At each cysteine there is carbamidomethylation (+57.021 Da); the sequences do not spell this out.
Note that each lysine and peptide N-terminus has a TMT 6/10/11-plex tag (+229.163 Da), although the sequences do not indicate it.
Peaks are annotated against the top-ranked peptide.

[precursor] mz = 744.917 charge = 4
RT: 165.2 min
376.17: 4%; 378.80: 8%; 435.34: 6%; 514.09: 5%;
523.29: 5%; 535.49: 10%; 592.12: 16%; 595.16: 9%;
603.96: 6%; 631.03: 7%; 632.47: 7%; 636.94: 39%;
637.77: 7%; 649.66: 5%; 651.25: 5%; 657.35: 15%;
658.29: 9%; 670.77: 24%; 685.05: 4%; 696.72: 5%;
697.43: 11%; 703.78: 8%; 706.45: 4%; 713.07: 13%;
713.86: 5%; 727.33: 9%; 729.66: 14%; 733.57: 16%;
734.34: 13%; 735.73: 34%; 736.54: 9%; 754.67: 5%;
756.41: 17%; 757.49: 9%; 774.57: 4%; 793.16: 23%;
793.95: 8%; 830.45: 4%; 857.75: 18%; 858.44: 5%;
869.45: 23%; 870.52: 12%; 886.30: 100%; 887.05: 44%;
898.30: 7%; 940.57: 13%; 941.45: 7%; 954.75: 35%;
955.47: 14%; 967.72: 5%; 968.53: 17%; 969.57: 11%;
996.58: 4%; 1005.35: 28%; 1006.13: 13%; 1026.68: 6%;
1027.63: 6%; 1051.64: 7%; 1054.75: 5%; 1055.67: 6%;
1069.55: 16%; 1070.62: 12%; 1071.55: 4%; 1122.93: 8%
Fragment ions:
886.30,y14²⁺
636.94,y15³⁺
954.75,y15²⁺
735.73,y11²⁺
1005.35,y16²⁺
793.16,y12²⁺
869.45,b6
857.75,y13²⁺
968.53,b7
756.41,b5
592.12,y8²⁺
733.57,y4
1069.55,b8
657.35,b4
940.57,a7
1070.62,b8 M+1
870.52,b6 M+1
969.57,b7 M+1
757.49,b5 M+1
378.80,b5²⁺
632.47,b10²⁺
1051.64,b8-H2O
1026.68,y7
603.96,b9²⁺
523.29,y2
1054.75,y17²⁺
685.05,y10²⁺
376.17,y1
What it could be:
* AVQEVLVTHGEDTADRPPVPIFK | 99%
Monoisotopic mass: 2975.6486 Da; Share of listed intensity explained: 61%; Bond coverage: 15 of 22; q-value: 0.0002; Precursor neutral mass: 2975.639 Da; Order not shown by the fragments: A1-E4, A14-D15, P17-V19, P20-I21

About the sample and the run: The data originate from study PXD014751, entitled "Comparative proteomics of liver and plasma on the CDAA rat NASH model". Source species: Rattus norvegicus. Recorded for this sample: strain: Han Wistar (RjHan:WI); time: 12 weeks on diet; diet: CDAA and CSAA animals mixed in one TMT plex. Digest: trypsin. Note that the data were acquired on Orbitrap Fusion Lumos with CID fragmentation. MS2 resolution: low (0.5 m/z tolerance).